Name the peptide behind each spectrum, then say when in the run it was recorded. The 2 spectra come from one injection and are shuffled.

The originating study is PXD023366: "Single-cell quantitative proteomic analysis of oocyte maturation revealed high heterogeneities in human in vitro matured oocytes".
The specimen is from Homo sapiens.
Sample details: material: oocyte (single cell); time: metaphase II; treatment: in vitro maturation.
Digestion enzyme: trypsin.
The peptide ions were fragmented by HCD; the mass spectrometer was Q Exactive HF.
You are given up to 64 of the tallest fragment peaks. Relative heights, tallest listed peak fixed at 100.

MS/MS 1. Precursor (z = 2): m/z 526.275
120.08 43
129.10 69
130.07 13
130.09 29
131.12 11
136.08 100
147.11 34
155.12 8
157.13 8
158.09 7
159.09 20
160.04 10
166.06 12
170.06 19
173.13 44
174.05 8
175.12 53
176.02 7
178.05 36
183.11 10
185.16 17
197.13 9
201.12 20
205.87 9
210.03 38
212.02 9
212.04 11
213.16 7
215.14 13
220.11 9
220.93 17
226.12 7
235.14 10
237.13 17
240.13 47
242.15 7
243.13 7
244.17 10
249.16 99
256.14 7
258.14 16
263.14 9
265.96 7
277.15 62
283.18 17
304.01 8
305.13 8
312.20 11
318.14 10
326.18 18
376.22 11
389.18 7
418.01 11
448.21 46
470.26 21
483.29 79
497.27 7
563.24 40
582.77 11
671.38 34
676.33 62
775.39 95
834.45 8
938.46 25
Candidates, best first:
#1 IYVIDSADR (almost certain, 99%)
Peak annotations: y1+ = 175.12 | y4+ = 448.21 | y5+ = 563.24 | y6+ = 676.33 | y7+ = 775.39 | y8+ = 938.46 | b2+ = 277.15 | b3+ = 376.22 | y1-NH3+ = 158.09 | a2+ = 249.16 | imm. Y = 136.08
Elution time: 21.6 minutes

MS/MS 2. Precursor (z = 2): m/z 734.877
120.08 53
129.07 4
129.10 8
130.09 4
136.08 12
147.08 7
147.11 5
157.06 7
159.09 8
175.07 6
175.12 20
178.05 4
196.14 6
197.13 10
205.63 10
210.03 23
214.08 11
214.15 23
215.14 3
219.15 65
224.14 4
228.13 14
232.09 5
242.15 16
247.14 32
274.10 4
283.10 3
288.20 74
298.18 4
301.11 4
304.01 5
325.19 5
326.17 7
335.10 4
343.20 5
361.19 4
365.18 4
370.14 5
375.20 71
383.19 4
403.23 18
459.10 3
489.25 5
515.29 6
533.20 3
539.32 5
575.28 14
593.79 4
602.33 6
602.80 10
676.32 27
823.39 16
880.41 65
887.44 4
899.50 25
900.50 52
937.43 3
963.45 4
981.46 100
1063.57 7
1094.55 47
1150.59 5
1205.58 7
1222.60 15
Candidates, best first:
#1 FVQITGFTGDDLR (almost certain, 99%)
Peak annotations: y1+ = 175.12 | y2+ = 288.20 | y3+ = 403.23 | y5+ = 575.28 | y6+ = 676.32 | y7+ = 823.39 | y8+ = 880.41 | y9+ = 981.46 | y10+ = 1094.55 | y11+ = 1222.60 | b2+ = 247.14 | b3+ = 375.20 | y9-H2O+ = 963.45 | y11-NH3+ = 1205.58 | y11-H2O++ = 602.80 | a2+ = 219.15 | internal IT-H2O = 197.13 | internal QI-CO = 214.15 | internal IT = 215.14 | internal VQ = 228.13 | internal QI = 242.15 | internal TGD = 274.10 | internal QIT-H2O = 325.19 | internal QIT = 343.20 | imm. F = 120.08
Elution time: 52.2 minutes